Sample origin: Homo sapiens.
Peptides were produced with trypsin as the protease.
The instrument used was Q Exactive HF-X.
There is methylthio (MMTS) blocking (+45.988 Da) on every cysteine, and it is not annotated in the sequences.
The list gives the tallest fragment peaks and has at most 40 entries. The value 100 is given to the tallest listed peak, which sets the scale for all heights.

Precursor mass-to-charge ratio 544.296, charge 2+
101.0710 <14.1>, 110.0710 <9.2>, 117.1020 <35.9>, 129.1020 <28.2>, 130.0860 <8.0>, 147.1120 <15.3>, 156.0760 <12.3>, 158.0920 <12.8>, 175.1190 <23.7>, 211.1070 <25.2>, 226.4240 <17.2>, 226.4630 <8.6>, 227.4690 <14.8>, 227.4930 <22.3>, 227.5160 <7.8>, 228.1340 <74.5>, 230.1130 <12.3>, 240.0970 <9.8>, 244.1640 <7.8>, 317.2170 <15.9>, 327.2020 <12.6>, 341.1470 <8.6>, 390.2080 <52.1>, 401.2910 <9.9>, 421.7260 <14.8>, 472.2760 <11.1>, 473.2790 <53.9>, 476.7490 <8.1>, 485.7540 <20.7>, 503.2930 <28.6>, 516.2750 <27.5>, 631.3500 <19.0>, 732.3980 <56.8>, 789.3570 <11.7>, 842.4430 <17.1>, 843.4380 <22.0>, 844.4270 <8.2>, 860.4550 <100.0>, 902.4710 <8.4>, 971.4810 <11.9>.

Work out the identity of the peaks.
y1 +R	175.1190
y4 +GSA	390.2080
y5 +I	503.2930
y6 +Q	631.3500
y7 +T	732.3980
y8 +Q	860.4550
b2 +VQ	228.1340
b8	842.4430
y1-NH3	158.0920
y8-NH3	843.4380
y8-H2O 2+	421.7260
y9-NH3	971.4810
y9-H2O 2+	485.7540
b2-NH3	211.1070
int QT	230.1130
immonium Q	101.0710

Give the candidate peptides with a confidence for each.
VQQTQIGSAR
Probability correct: 99%
Other candidates: nothing close

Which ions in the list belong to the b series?
b2 and b8.